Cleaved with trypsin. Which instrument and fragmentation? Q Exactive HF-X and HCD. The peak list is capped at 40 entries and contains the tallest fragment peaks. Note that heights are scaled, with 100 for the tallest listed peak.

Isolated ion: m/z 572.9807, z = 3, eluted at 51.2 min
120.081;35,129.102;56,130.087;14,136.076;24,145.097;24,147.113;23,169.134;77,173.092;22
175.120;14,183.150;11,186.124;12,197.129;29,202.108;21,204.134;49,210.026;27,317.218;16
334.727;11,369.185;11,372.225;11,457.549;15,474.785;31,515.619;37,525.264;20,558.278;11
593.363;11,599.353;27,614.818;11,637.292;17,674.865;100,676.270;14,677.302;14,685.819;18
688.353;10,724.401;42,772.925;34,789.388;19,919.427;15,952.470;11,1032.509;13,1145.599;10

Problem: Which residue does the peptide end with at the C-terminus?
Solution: Lysine, i.e. K.

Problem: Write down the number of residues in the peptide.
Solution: Residue count: 17.

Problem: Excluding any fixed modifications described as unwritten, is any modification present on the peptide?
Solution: No, none to report.

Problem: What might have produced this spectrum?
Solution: ATPVGVEDGRAAYLIGK
Chance of being right: 99%
Competing matches: none found

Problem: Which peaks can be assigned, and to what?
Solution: y13(2+) at 674.865, internal PV-28 at 169.134, y1-18 at 129.102, y2 at 204.134, y14(2+) at 724.401, y15(3+) at 515.619, y15(2+) at 772.925, y9(2+) at 474.785, internal PV at 197.129, Y immonium at 136.076, a2 at 145.097, y1 at 147.113, b2 at 173.092, y3 at 317.218, y1-17 at 130.087, y2-18 at 186.124, y5 at 593.363